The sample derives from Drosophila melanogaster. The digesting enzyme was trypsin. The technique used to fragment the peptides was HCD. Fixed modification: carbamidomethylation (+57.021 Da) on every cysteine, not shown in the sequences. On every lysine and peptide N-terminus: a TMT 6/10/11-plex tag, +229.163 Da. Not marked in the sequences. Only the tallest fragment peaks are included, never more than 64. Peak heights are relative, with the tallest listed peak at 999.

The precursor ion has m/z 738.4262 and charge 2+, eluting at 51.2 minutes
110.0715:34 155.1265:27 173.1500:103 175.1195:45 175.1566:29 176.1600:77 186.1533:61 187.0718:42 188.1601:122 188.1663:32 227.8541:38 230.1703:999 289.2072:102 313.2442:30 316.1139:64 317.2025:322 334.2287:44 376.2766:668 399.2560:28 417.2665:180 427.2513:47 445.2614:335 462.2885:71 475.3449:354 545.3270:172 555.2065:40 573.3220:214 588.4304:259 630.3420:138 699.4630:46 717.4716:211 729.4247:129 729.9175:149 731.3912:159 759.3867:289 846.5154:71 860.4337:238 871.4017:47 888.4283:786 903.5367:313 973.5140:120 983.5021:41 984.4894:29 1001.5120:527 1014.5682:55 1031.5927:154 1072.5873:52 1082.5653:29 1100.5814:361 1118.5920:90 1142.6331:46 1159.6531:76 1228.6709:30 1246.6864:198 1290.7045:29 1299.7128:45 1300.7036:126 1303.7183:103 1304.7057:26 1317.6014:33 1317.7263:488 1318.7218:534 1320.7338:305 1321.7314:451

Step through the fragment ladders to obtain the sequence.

The neutral mass calculated from the precursor m/z 738.4262 and charge 2+ is 1474.838 Da.

y series, C-terminal residue first, counted from water plus a proton (19.018):
y1 376.2766: +357.2588 = K(+229.16)
y2 475.3449: +99.0683 = V
y3 588.4304: +113.0855 = L/I
y4 717.4716: +129.0412 = E
y5 846.5154: +129.0438 = E
y6 903.5367: +57.0213 = G
y7 1031.5927: +128.0560 = Q
y8 1159.6531: +128.0604 = Q
Remainder from the last y ion to MH+: 316.19 = S with the terminal +229.16

Take a proton (1.007) as the start and read the b series from the N-terminus:
b1 317.2025: +316.1952 = S with the terminal +229.16
b2 445.2614: +128.0589 = Q
b3 573.3220: +128.0606 = Q
b4 630.3420: +57.0200 = G
b5 759.3867: +129.0447 = E
b6 888.4283: +129.0416 = E
b7 1001.5120: +113.0837 = L/I
b8 1100.5814: +99.0694 = V
Last b -> MH+ - H2O (whole peptide): 357.25 = K(+229.16)

Spectrum assigned to SQQGEELVK (calc. 1474.840 Da). These steps cannot tell L from I.

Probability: 99%
Peak assignments:
y(1): 376.28
y(2): 475.34
y(3): 588.43
y(4): 717.47
y(5): 846.52
y(6): 903.54
y(7): 1031.59
y(8): 1159.65
b(1): 317.20
b(2): 445.26
b(3): 573.32
b(4): 630.34
b(5): 759.39
b(6): 888.43
b(7): 1001.51
b(8): 1100.58
y(4)-H2O: 699.46
y(7)-NH3: 1014.57
y(8)-NH3: 1142.63
b(2)-H2O: 427.25
b(6)-NH3: 871.40
b(7)-H2O: 983.50
b(7)-NH3: 984.49
b(8)-H2O: 1082.57
a(1): 289.21
a(2): 417.27
a(3): 545.33
a(5): 731.39
a(6): 860.43
a(7): 973.51
a(8): 1072.59
prec-H2O^2: 729.42
prec-NH3^2: 729.92
internal GE: 187.07
internal GEE: 316.11
tag ion: 230.17